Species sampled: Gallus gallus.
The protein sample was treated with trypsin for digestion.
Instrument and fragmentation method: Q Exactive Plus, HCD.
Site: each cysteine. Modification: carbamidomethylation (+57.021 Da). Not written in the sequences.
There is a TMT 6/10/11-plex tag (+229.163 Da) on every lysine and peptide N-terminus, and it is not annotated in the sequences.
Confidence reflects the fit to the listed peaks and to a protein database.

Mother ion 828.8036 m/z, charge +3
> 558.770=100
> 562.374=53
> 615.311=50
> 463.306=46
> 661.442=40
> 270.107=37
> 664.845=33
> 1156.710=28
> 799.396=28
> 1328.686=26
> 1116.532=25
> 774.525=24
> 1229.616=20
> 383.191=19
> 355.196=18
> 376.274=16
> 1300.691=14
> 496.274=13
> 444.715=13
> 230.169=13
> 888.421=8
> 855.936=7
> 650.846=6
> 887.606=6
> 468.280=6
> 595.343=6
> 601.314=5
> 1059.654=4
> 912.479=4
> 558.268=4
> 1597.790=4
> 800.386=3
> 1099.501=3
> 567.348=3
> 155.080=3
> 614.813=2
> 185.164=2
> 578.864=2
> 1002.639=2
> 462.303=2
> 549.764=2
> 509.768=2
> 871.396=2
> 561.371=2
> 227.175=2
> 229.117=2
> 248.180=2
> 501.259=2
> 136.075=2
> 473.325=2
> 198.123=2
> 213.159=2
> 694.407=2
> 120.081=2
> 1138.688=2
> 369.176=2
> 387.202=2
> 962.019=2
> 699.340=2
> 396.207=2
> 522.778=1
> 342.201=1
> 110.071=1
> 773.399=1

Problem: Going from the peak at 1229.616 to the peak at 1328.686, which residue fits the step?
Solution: A difference of 99.070 is observed; it matches valine (V), residue mass 99.068.

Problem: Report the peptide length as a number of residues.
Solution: Residue count: 18.

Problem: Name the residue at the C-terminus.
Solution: Lysine, i.e. K.

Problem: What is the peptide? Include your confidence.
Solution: EREEDIDLVPGDILVVSK (near certain)

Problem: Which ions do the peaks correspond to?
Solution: 376.274 is y1 +K, 463.306 is y2 +S, 562.374 is y3 +V, 661.442 is y4 +V, 774.525 is y5 +L, 887.606 is y6 +I, 1002.639 is y7 +D, 1059.654 is y8 +G, 1156.710 is y9 +P, 578.864 is y9++, 773.399 is b4, 387.202 is b4++, 888.421 is b5 +D, 444.715 is b5++, 501.259 is b6++ +I, 1116.532 is b7 +D, 558.770 is b7++, 1229.616 is b8 +L, 615.311 is b8++, 1328.686 is b9 +V, 664.845 is b9++, 1597.790 is b12 +PGD, 799.396 is b12++, 855.936 is b13++ +I, 912.479 is b14++ +L, 962.019 is b15++ +V, 871.396 is b5-NH3, 1099.501 is b7-NH3, 549.764 is b7-H2O++, 1300.691 is a9, 155.080 is int(PG), 185.164 is int(LV-CO), 213.159 is int(LV), 227.175 is int(IL), 229.117 is int(DI), 270.107 is int(PGD), 342.201 is int(IDL), 369.176 is int(VPGD), 383.191 is int(PGDI), 496.274 is int(PGDIL), 595.343 is int(PGDILV), 230.169 is intact tag